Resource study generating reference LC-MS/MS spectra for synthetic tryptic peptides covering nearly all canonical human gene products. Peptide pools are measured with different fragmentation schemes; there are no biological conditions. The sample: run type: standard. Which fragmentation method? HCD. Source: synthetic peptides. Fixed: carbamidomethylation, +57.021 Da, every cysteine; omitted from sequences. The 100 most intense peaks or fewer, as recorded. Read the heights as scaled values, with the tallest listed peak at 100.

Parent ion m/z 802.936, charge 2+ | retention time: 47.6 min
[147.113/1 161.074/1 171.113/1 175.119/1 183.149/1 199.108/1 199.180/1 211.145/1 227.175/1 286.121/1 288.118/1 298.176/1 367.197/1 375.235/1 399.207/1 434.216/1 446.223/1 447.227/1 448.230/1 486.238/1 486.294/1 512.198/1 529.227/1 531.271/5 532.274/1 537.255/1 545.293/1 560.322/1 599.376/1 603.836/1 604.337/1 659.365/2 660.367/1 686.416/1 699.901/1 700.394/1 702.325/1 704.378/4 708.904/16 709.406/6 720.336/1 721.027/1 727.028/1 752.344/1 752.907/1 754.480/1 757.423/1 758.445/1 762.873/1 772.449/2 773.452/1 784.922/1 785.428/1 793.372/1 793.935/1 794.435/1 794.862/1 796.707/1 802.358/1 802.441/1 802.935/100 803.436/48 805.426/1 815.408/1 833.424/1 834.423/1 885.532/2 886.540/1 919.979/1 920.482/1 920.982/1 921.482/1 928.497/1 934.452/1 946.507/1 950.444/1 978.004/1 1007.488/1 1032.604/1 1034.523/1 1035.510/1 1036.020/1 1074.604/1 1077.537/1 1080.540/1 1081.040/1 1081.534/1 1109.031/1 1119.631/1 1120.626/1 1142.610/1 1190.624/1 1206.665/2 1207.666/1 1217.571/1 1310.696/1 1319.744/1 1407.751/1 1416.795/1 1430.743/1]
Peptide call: GMPLSSFLLKPMQR
Estimated confidence: almost certain
PTMs: none | Elemental formula: C72H121N19O18S2 | Matched intensity: 89% | Stretches of unproven order: G1-M2, M12-Q13
Ion assignments: y1 +R 175.119, y3 +MQ 434.216, y4 +P 531.271, y5 +K 659.365, y6 +L 772.449, y7 +L 885.532, y8 +F 1032.604, y9 +S 1119.631, y9^2 560.322, y10 +S 1206.665, y10^2 603.836, y11 +L 1319.744, y12 +P 1416.795, y12^2 708.904, b3 +GMP 286.121, b4 +L 399.207, b5 +S 486.238, b7 +SF 720.336, b8 +L 833.424, b9 +L 946.507, b10 +K 1074.604, b13 +PMQ 1430.743, y12-H2O^2 699.901, y12-NH3^2 700.394, b7-H2O 702.325, b8-H2O 815.408, b9-H2O 928.497, a2 161.074, a8 805.426, parent-H2O^2 793.935, parent^2 802.935, int(PL-CO) 183.149, int(LL-CO) 199.180, int(PL) 211.145, int(LL) 227.175, int(PLS) 298.176, int(PLSSF) 532.274, y10^2 13C 604.337, y5 13C 660.367, y12^2 13C 709.406, y6 13C 773.452, parent-H2O^2 13C 794.435, parent^2 13C 803.436, b8 13C 834.423, y7 13C 886.540, y9 13C 1120.626, y10 13C 1207.666